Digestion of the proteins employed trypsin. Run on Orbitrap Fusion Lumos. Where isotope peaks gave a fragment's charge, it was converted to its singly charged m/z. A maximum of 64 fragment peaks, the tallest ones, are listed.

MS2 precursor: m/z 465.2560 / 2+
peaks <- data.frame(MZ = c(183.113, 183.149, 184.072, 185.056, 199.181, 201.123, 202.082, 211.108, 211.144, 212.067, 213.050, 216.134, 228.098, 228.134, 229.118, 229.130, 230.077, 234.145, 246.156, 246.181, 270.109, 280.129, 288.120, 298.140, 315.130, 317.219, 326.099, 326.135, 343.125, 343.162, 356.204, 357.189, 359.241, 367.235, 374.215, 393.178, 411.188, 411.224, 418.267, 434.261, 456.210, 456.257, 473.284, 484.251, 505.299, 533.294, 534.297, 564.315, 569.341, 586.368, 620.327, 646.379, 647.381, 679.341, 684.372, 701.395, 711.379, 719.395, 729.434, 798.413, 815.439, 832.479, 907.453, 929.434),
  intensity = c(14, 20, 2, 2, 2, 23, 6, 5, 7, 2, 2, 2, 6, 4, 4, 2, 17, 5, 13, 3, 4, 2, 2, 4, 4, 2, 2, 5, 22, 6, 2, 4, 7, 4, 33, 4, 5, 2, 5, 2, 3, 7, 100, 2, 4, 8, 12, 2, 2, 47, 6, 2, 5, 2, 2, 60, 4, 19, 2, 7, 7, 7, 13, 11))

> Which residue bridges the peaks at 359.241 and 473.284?
A difference of 114.043 is observed; it matches asparagine (N), residue mass 114.043.

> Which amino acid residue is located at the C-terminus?
The residue is arginine (R).

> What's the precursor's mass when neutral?
The expression (m/z − 1.00728) × 2 evaluates to 928.497 Da.

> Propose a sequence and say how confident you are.
EVDINLAR (prob. 0.98)

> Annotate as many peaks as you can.
201.12,a2
211.11,b2-H2O
228.13,internal-IN
229.12,b2
229.13,y2-NH3
246.16,y2
326.14,b3-H2O
343.16,internal-DIN
359.24,y3
473.28,y4
569.34,y5-NH3
586.37,y5
701.40,y6